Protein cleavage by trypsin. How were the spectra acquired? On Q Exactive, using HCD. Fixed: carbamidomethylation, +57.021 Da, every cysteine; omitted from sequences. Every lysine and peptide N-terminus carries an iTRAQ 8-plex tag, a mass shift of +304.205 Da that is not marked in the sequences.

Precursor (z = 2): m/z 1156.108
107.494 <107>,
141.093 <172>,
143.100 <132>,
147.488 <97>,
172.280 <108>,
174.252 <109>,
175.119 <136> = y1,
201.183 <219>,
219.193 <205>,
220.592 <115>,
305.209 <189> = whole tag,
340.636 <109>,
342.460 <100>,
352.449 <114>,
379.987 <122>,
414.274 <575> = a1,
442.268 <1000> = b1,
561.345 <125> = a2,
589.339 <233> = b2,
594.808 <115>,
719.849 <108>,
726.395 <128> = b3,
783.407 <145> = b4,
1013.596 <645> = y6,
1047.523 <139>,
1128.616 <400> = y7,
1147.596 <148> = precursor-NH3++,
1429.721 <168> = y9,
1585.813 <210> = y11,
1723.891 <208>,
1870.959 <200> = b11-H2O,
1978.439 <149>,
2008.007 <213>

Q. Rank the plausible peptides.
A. HFHGVWDDKGTFTR
Assignment confidence: 0.99

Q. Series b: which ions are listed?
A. b1, b2, b3 and b4.

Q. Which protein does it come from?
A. Uncharacterized protein (PCOR1329_LOCUS19876, A0ABN9RDY6, Prorocentrum cordatum), residues 73 to 86 (not unique: other genes encoding it, 3).